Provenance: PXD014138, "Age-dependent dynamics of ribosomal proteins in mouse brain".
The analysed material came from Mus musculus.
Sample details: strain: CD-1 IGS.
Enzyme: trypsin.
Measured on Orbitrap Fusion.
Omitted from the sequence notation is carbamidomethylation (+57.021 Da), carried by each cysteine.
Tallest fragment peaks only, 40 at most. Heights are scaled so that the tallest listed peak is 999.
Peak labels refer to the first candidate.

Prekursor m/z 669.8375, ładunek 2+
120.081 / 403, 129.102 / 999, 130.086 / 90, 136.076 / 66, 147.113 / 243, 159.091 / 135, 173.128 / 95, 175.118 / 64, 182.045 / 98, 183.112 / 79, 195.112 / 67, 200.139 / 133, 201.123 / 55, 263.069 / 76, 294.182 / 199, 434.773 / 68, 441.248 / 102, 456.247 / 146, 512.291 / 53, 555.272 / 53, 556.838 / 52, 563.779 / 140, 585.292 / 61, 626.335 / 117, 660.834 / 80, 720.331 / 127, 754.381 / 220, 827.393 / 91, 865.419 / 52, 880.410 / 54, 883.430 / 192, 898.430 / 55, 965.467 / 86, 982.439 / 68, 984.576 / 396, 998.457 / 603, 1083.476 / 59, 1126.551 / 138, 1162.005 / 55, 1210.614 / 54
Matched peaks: y1 +K (147.113); y2 +F (294.182); y3 +F (441.248); y4 +A (512.291); y5 +N (626.335); y7 +GA (754.381); y8 +E (883.430); y9 +D (998.457); y10 +K (1126.551); y10++ (563.779); b4 (456.247); b5 +E (585.292); b8 +GAN (827.393); b9 +A (898.430); y1-H2O (129.102); y1-NH3 (130.086); y8-H2O (865.419); y10-NH3++ (555.272); b2-H2O (195.112); b9-H2O (880.410); precursor-H2O++ (660.834); AK internal (200.139); immonium F (120.081)
Peptide call: (fo)-IAKDEGANAFFK 0.90
Chemical formula: C61H91N15O19; Share of listed intensity explained: 72%; Bond coverage: 9 of 11; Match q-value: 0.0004; From protein: ADP/ATP translocase 1 (Slc25a4, P48962); Position in protein: 261-272; Taxon: Mus musculus; Order taken from the database: I1-A2, G6-A7